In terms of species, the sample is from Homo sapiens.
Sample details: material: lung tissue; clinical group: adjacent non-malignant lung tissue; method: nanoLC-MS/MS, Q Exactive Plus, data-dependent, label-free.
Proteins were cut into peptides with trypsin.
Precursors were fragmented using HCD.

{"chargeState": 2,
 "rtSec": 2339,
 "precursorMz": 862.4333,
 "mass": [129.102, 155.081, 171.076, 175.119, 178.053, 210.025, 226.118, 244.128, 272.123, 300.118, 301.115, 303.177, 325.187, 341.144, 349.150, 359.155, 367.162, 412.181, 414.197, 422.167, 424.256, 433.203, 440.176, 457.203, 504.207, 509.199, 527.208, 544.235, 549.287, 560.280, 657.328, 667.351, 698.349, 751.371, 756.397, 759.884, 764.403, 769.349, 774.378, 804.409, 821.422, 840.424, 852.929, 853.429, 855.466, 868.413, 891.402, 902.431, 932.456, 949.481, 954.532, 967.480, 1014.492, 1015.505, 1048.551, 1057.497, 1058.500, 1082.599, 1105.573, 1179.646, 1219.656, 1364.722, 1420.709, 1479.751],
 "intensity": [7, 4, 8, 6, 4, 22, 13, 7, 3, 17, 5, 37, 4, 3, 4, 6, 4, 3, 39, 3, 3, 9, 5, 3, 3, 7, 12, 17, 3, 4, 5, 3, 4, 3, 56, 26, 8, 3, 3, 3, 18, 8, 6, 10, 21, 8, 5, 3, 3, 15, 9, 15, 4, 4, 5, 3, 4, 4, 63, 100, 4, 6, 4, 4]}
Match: DKDGQPQVVPVAADQR with an M+1 precursor [90%]
Explained intensity: 53%
Cleavages seen: 10 of 15
Source protein: Tenascin-X (TNXB, P22105)
Residues: 1510-1525
Labelled peaks: [(175.119, "y1"), (226.118, "b2-H2O"), (244.128, "b2"), (301.115, "int. DGQ"), (303.177, "y2"), (325.187, "int. PQV"), (341.144, "b3-H2O"), (359.155, "b3"), (424.256, "int. PQVV"), (527.208, "b5-NH3"), (544.235, "b5"), (560.280, "y5"), (756.397, "y7"), (769.349, "b7"), (840.424, "a8"), (852.929, "parent-H2O^2"), (853.429, "parent-NH3^2"), (855.466, "y8"), (868.413, "b8"), (954.532, "y9"), (967.480, "b9"), (1082.599, "y10"), (1179.646, "y11"), (1364.722, "y13"), (1420.709, "b14"), (1479.751, "y14")]